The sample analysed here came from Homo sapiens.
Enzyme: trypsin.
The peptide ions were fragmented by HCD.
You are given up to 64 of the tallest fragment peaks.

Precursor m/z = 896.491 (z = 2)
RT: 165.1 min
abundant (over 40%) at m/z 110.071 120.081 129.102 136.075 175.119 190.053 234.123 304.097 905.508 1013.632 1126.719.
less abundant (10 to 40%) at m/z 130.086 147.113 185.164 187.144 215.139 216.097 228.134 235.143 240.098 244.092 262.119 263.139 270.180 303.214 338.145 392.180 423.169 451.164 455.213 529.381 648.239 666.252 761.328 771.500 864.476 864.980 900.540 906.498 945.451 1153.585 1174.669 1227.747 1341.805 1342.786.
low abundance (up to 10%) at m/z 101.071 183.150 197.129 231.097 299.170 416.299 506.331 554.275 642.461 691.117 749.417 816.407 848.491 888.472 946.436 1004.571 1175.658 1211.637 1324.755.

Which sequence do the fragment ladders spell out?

The precursor is at m/z 896.491, its charge is 2+, and its neutral mass is 1790.967 Da.

Beginning at water plus a proton (19.018), read the y ions from the C-terminus:
y1 175.119: +156.101 = R
y2 303.214: +128.095 = K
y3 416.299: +113.085 = L/I
y4 529.381: +113.082 = L/I
y5 642.461: +113.080 = L/I
y6 771.500: +129.039 = E
y7 900.540: +129.040 = E
y8 1013.632: +113.092 = L/I
y9 1126.719: +113.087 = L/I
y10 1227.747: +101.028 = T
y11 1341.805: +114.058 = N
Final y -> MH+: 450.17 = a gap that this step does not resolve

Stepping through the b ions from the N-terminus, beginning from a proton (1.007):
b1 190.053: +189.046 = M(+15.99) with the terminal +42.01
b2 304.097: +114.044 = N
b3 451.164: +147.067 = F
b5 666.252: +215.088 = a gap that fits N + T, or Q + S (order open)

[Acetyl]-M[Oxidation]NFNTILEEILIKR, calculated mass 1790.960 Da, is the peptide that was matched. The masses do not tell L from I, so that choice is not read from the ladders.

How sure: 99%
Fragment annotation:
| m/z | ion |
|---|---|
| 120.081 | imm F |
| 175.119 | y1 |
| 187.144 | internal TI-CO |
| 190.053 | b1 |
| 197.129 | internal TI-H2O |
| 215.139 | internal TI |
| 216.097 | internal NT |
| 234.123 | internal NF-CO |
| 240.098 | b2-CH4SO |
| 262.119 | internal NF |
| 303.214 | y2 |
| 304.097 | b2 |
| 416.299 | y3 |
| 423.169 | a3 |
| 451.164 | b3 |
| 529.381 | y4 |
| 642.461 | y5 |
| 648.239 | b5-H2O |
| 666.252 | b5 |
| 761.328 | b6-H2O |
| 771.500 | y6 |
| 900.540 | y7 |
| 1013.632 | y8 |
| 1126.719 | y9 |
| 1227.747 | y10 |
| 1341.805 | y11 |